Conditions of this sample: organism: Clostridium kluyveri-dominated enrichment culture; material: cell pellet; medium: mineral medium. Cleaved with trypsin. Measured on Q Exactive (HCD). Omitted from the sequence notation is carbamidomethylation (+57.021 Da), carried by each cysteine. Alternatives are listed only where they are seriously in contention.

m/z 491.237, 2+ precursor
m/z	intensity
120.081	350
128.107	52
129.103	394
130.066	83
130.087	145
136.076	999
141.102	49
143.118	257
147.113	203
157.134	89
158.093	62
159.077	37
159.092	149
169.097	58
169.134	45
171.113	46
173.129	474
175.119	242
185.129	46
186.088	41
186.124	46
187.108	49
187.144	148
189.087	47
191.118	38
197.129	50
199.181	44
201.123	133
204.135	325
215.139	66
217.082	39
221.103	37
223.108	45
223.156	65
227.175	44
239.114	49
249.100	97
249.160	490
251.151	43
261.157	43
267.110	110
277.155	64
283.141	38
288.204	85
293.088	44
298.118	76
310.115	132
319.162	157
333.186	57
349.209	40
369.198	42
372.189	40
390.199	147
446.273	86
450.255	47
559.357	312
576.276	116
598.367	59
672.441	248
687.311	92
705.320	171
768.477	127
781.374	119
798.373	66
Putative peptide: YIEWADGK
Certainty: firm, 99%
PTMs: none | Theoretical neutral mass: 980.4603 Da | Cleavages seen: 6 of 7 | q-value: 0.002 | Neutral mass: 980.459 Da | Order taken from the database: Y1-I2
Peak labels:
129.103 → y1-H2O
130.087 → y1-NH3
136.076 → immonium Y
147.113 → y1
159.092 → immonium W
186.124 → y2-H2O
187.108 → y2-NH3
204.135 → y2
249.160 → a2
277.155 → b2
319.162 → y3
372.189 → y4-H2O
390.199 → y4
576.276 → y5
687.311 → y6-H2O
705.320 → y6